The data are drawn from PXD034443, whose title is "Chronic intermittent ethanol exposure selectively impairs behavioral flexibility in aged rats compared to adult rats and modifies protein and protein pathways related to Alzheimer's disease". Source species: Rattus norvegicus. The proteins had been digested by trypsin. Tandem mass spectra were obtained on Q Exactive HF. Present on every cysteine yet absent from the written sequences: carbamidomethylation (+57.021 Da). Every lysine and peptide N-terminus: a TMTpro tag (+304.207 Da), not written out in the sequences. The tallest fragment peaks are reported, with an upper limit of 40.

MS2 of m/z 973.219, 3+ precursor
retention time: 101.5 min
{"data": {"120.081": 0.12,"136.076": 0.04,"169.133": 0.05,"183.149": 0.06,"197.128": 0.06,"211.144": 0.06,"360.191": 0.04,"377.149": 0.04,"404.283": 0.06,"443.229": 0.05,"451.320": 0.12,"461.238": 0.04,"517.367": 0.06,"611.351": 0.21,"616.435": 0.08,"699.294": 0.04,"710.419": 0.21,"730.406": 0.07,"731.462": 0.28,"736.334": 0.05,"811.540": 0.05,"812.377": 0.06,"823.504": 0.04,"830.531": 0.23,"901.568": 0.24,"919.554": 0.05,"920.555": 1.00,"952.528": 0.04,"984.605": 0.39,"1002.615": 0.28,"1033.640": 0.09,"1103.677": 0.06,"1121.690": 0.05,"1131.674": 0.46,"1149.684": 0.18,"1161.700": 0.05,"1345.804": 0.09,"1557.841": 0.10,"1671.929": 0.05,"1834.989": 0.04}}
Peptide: VLVDVATFPVYTM[Oxidation]GAIPIVCK
Estimated probability: 99%
Competing matches: -
Elemental formula: C123[13C]14H223N25[15N]4O35S2; Monoisotopic mass: 2916.6354 Da; Matched intensity: 87%; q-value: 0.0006; Protein: Endonuclease domain containing 1 (Endod1, D3ZIP8); Position in protein: 433-453
Peaks accounted for: imm F 120.081, imm Y 136.076, internal PV-CO 169.133, internal IP-CO 183.149, internal PV 197.128, internal IP 211.144, internal PVY 360.191, internal TM[Oxidation]GA 377.149, b1 404.283, y1 451.320, internal PVYT 461.238, b2 517.367, y2 611.351, b3 616.435, y3 710.419, b4 731.462, y4 823.504, b5 830.531, b6 901.568, y5 920.555, b7-H2O 984.605, b7 1002.615, y6 1033.640, a8 1121.690, b8-H2O 1131.674, b8 1149.684, y8 1161.700, b10 1345.804